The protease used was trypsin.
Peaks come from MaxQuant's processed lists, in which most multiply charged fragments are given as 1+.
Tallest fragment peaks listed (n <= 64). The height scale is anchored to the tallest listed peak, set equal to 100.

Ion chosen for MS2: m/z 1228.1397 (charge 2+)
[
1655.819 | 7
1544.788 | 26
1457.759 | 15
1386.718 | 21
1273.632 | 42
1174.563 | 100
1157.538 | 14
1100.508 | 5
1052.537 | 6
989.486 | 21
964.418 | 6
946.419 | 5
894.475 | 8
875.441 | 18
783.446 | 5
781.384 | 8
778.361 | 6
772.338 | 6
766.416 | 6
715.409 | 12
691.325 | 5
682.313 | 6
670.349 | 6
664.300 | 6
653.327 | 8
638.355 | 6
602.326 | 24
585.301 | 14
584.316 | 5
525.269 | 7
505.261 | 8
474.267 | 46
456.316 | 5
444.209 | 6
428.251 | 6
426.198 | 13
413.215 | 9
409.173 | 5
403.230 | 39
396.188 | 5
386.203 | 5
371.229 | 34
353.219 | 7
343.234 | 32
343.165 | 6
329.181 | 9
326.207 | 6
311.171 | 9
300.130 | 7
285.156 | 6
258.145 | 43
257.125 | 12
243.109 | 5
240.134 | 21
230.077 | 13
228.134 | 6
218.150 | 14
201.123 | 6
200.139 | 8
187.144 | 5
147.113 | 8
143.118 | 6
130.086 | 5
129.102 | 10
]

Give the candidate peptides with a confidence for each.
ISGILGNQQSALVGQNC[Carbamidomethyl]LQAGQAK
Confidence: very strong

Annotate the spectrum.
129.102 = y(1)-H2O, 130.086 = y(1)-NH3, 147.113 = y(1), 200.139 = y(2)-H2O, 201.123 = b(2), 218.150 = y(2), 240.134 = b(3)-H2O, 243.109 = internal-NQ, 257.125 = internal-QQ, 258.145 = b(3), 285.156 = internal-LGN, 300.130 = internal-GNQ, 329.181 = y(3)-NH3, 343.234 = a(4), 353.219 = b(4)-H2O, 371.229 = b(4), 386.203 = y(4)-NH3, 403.230 = y(4), 413.215 = internal-LGNQ, 474.267 = y(5), 585.301 = y(6)-NH3, 602.326 = y(6), 638.355 = b(7)-NH3, 715.409 = y(7), 766.416 = b(8)-NH3, 875.441 = y(8), 894.475 = b(9)-NH3, 989.486 = y(9), 1052.537 = b(11)-NH3, 1100.508 = y(10)-NH3, 1157.538 = y(11)-NH3, 1174.563 = y(11), 1273.632 = y(12), 1386.718 = y(13), 1457.759 = y(14), 1544.788 = y(15), 1655.819 = y(16)-NH3

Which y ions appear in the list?
y1, y2, y4, y5, y6, y7, y8, y9, y11, y12, y13, y14 and y15.

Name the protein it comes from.
glycerol kinase (LOC118276660, A0A9R0F1L3, Spodoptera frugiperda), residues 292 to 315; number of other genes with the same peptide: 1.

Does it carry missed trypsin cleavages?
None.